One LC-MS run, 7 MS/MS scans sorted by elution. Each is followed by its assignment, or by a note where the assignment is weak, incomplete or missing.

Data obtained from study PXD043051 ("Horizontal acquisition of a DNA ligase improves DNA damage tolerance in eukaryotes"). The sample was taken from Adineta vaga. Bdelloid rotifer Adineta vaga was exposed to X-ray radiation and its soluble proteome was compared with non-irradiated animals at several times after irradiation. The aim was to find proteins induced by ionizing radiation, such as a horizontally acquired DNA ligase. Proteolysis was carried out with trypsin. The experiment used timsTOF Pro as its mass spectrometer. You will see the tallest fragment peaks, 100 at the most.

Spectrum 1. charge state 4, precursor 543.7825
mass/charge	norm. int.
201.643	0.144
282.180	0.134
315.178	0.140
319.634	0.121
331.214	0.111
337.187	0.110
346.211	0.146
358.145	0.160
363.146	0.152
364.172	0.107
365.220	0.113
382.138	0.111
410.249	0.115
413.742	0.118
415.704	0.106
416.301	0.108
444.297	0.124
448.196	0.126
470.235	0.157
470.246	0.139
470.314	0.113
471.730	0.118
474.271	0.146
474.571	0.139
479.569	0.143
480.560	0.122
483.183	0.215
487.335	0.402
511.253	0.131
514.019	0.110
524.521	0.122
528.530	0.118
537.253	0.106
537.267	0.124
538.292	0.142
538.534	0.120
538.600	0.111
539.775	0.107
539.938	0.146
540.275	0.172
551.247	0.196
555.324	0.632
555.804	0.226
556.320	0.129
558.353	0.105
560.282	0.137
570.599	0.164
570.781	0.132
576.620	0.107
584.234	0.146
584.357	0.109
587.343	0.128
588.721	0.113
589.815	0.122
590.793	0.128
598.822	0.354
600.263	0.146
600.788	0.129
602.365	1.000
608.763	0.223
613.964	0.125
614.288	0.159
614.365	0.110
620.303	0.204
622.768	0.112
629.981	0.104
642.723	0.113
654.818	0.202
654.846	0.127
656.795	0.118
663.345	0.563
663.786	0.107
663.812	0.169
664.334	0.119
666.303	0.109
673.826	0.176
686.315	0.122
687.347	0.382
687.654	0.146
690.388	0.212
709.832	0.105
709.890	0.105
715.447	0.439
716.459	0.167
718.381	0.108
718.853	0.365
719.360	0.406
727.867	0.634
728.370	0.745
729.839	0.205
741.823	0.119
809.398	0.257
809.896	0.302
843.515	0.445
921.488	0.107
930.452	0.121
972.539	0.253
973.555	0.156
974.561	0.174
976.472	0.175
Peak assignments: 602.37 (y5), 728.37 (y12 2+ 13C), 727.87 (y12 2+), 555.32 (b4), 663.35 (y11 2+), 843.52 (y7), 715.45 (y6), 719.36 (y12-NH3 2+), 487.34 (y4), 718.85 (y12-H2O 2+), 598.82 (y10 2+), 809.90 (y13 2+ 13C), 809.40 (y13 2+), 972.54 (y8), 483.18 (int EESH), 976.47 (b7), 540.28 (y13 3+ 13C), 539.94 (y13 3+), 538.29 (b4-NH3), 282.18 (b2-NH3), 600.79 (b9 2+), 589.82 (y10-H2O 2+), 656.80 (b10-NH3 2+), 413.74 (y7-NH3 2+), 470.31 (y4-NH3), 584.36 (y5-H2O), 416.30 (y3), 718.38 (b5), 415.70 (b6-NH3 2+)
Match: LK(cam)QQYEESHEQIDALRK - likely, 65%; else anything else - long shot, 35%
Measured neutral mass: 2171.101 Da

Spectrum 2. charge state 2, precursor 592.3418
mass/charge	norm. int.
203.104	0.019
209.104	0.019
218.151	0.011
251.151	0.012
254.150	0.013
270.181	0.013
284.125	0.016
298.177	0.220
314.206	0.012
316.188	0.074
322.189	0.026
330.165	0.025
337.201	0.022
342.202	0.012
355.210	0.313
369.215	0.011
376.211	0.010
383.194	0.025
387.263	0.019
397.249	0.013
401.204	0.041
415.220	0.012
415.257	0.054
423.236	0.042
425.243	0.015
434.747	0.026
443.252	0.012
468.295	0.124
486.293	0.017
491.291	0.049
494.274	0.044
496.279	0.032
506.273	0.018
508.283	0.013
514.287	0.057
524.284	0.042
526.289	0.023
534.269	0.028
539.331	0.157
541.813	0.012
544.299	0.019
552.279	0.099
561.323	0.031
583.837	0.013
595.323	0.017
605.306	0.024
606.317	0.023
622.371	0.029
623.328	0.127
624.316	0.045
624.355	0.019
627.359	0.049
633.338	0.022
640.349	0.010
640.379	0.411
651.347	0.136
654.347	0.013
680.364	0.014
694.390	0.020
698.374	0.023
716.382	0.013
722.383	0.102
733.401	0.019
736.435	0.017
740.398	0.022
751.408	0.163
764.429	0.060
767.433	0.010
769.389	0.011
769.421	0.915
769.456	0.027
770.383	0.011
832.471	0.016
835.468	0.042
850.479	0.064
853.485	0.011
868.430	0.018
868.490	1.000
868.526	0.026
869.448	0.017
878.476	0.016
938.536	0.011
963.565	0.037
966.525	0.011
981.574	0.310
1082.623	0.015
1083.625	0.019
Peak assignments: -
Match: no reliable match
Measured neutral mass: 1182.669 Da

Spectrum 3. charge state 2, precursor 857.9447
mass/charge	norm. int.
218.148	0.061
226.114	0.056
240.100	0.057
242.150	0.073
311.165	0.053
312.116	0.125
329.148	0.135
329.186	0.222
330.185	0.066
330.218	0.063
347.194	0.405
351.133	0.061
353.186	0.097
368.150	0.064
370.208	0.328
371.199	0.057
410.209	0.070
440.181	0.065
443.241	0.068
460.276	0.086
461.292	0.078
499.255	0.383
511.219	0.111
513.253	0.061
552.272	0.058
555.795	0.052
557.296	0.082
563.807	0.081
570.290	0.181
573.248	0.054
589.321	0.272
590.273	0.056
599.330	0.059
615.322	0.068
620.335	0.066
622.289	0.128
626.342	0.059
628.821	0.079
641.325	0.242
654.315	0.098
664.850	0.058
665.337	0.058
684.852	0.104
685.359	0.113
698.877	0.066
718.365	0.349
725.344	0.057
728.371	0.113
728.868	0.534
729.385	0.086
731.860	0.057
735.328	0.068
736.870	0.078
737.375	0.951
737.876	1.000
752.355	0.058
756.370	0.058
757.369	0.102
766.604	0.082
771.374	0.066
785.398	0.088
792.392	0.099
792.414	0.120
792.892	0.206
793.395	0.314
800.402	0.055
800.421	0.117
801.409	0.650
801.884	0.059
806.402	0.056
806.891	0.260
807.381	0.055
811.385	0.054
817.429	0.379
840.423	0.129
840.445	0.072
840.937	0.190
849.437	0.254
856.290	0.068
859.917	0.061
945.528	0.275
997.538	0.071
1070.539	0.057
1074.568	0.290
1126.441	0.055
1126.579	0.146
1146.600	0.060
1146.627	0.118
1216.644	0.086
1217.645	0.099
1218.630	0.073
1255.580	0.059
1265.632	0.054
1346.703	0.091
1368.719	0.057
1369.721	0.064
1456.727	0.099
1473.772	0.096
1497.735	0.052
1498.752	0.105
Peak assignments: 737.88 (y13 2+ 13C), 737.38 (y13 2+), 801.41 (y14 2+), 728.87 (y13-NH3 2+), 347.19 (y3), 499.26 (b4), 817.43 (y7), 718.37 (y6), 370.21 (b3), 793.40 (y14-NH3 2+ 13C), 1074.57 (y9), 945.53 (y8), 589.32 (y5), 849.44 (precursor-NH3 2+), 641.33 (b6), 329.19 (y3-H2O), 792.89 (y14-NH3 2+), 570.29 (b5), 1126.58 (b10), 329.15 (int QEA), 685.36 (b12 2+ 13C), 728.37 (y13-H2O 2+), 684.85 (b12 2+), 1217.65 (y11 13C), 792.39 (y14-H2O 2+), 1456.73 (y13-NH3), 353.19 (b3-NH3), 460.28 (y4), 1216.64 (y11), 242.15 (b2), 997.54 (b9), 1369.72 (b12 13C), 218.15 (y2), 552.27 (b5-H2O), 752.36 (b7-H2O), 1368.72 (b12), 800.40 (y7-NH3), 1497.74 (b13)
Match: IQQEAAEKVEEIEAK - near certain, 99%
Molecular formula: C73H123N19O28
Calculated monoisotopic mass: 1713.8785 Da
Precursor error: -2.1 ppm
Share of listed intensity explained: 65%
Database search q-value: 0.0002
Measured neutral mass: 1713.875 Da
Termini: one end was not made by the enzyme

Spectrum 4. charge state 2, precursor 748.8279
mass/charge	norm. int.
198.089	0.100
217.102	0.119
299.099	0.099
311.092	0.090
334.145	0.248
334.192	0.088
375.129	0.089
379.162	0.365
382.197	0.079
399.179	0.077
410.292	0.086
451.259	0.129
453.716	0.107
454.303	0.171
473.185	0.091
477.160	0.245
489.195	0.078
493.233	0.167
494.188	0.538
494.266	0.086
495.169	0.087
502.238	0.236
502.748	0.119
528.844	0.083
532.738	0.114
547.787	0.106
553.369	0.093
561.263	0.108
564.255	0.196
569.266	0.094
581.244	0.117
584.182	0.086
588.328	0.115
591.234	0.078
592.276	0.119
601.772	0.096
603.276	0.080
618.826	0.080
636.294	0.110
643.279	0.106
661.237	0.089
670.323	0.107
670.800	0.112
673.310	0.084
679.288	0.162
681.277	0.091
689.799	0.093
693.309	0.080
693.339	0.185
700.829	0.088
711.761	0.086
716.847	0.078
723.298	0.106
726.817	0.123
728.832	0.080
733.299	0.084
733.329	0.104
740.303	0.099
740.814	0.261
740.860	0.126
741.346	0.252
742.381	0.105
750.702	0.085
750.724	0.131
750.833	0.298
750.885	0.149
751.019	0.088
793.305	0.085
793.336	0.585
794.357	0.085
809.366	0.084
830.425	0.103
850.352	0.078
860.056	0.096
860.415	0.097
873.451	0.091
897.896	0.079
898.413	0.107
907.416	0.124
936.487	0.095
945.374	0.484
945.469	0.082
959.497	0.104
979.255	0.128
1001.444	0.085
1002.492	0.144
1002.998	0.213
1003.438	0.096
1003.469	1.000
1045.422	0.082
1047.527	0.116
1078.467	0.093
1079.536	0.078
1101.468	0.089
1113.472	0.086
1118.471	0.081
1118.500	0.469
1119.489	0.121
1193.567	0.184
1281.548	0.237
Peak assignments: -
Match: unknown
Measured neutral mass: 1495.641 Da

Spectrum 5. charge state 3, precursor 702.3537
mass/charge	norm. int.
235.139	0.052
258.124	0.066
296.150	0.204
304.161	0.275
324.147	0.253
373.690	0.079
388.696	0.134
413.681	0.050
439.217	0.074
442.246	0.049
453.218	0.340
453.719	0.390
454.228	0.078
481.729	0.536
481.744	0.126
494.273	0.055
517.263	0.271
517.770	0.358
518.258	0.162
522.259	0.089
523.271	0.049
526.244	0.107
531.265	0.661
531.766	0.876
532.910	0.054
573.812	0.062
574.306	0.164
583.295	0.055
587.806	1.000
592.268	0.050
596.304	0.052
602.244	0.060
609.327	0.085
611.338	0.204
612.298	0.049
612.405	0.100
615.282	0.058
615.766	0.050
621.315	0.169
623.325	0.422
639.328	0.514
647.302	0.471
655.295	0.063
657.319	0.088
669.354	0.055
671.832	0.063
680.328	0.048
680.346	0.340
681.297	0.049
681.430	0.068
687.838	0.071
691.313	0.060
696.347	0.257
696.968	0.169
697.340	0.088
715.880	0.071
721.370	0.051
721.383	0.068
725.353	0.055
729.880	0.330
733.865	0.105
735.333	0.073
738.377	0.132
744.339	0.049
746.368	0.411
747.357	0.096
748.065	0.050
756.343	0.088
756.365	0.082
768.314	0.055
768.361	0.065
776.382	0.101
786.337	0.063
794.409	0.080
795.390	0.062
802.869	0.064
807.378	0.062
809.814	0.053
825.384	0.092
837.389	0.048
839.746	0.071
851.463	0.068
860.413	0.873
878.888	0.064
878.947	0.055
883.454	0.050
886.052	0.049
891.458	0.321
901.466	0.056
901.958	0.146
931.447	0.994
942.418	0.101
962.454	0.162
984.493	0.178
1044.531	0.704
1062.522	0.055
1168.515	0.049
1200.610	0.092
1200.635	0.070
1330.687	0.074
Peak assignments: -
Match: not identified
Measured neutral mass: 2104.039 Da

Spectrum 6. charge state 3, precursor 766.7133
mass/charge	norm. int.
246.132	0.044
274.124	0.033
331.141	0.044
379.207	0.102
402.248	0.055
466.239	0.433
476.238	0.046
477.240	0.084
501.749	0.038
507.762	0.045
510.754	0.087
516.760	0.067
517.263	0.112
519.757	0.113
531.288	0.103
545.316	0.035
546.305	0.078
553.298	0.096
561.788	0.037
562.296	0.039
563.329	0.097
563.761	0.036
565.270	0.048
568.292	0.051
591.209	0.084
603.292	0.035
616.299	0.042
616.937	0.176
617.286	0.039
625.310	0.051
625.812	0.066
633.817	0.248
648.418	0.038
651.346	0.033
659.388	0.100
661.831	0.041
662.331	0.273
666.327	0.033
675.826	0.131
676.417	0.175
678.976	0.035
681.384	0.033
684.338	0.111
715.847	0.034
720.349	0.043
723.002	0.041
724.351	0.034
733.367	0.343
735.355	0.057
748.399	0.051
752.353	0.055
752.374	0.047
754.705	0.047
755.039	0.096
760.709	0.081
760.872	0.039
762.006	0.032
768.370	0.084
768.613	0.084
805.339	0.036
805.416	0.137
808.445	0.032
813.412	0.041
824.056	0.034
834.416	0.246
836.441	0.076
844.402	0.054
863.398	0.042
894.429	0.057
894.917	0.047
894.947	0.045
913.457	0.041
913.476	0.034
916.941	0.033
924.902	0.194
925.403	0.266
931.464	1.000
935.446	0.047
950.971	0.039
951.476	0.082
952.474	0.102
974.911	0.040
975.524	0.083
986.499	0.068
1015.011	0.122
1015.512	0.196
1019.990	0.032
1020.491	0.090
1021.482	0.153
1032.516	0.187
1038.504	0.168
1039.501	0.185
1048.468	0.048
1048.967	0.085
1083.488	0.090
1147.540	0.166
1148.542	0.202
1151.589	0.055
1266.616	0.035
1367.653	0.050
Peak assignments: 931.46 (y8), 466.24 (y8 2+), 733.37 (y6), 662.33 (y5), 633.82 (b11 2+), 834.42 (y7), 1148.54 (y10 13C), 1032.52 (y9), 1039.50 (b9 13C), 676.42 (b6), 1038.50 (b9), 1147.54 (y10), 1021.48 (b9-NH3), 675.83 (b12-NH3 2+), 519.76 (b9 2+), 684.34 (b12 2+), 531.29 (y4), 379.21 (b3), 659.39 (b6-NH3), 563.33 (b5), 1020.49 (b9-H2O), 510.75 (b9-H2O 2+), 951.48 (b8), 760.71 (precursor-H2O 3+), 546.31 (b5-NH3), 836.44 (b7), 516.76 (y9 2+), 625.81 (b11-NH3 2+ 13C), 1151.59 (b10), 402.25 (y3), 625.31 (b11-NH3 2+), 1367.65 (b12), 565.27 (y10-H2O 2+), 894.92 (y16-H2O 2+), 476.24 (b8 2+), 507.76 (y9-H2O 2+), 913.46 (y8-H2O), 648.42 (a6), 545.32 (b5-H2O), 1266.62 (b11), 724.35 (b13-NH3 2+), 274.12 (int LC(cam)), 808.45 (a7), 1019.99 (y18-H2O 2+)
Match: QIHLALC(cam)DSIDTPTAMENVR(me) - toss-up, 50%; else QIHLALC(cam)DSIDTPTAME(me)NVR - toss-up, 40%
Measured neutral mass: 2297.118 Da

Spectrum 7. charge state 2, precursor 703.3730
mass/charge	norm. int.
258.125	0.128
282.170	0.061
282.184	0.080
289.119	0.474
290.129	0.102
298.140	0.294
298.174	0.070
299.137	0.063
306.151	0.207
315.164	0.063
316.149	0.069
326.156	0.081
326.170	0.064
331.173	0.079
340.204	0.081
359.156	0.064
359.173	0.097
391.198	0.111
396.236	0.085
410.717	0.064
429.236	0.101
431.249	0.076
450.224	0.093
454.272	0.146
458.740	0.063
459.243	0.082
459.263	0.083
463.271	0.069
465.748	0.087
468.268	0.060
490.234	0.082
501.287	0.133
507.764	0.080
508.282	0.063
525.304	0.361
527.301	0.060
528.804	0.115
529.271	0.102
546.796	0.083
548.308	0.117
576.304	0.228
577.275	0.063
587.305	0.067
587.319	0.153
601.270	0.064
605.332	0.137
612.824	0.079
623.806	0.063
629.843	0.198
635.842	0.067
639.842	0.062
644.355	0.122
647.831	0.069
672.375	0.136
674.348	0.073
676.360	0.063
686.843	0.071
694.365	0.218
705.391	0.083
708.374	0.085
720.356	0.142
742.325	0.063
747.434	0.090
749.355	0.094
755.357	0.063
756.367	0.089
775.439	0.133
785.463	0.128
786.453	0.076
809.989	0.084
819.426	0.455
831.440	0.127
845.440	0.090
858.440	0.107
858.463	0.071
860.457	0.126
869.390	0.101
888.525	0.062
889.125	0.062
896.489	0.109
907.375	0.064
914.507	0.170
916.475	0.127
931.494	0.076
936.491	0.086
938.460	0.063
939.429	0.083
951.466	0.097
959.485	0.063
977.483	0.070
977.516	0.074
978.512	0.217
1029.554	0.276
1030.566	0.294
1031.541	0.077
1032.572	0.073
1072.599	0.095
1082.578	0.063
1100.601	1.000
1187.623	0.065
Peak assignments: 1100.60 (b10), 819.43 (b7), 298.14 (b3-H2O), 1030.57 (b9 13C), 1029.55 (b9), 576.30 (b5), 694.37 (precursor-H2O 2+), 306.15 (y2), 587.32 (y5), 916.48 (b8), 548.31 (a5), 391.20 (int FKD), 429.24 (b4), 359.17 (y3-H2O), 1072.60 (y9-H2O), 450.22 (b8-NH3 2+), 282.18 (int PIA), 977.52 (y8), 316.15 (b3), 326.17 (int DPI), 458.74 (b8 2+), 959.49 (y8-H2O), 1082.58 (b10-H2O)
Match: VSELFKDPIAWT - near certain, 99%
Molecular formula: C67H100N14O19
Calculated monoisotopic mass: 1404.7289 Da
Precursor error: +1.8 ppm
Share of listed intensity explained: 36%
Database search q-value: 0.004
Measured neutral mass: 1404.731 Da
Termini: one end was not made by the enzyme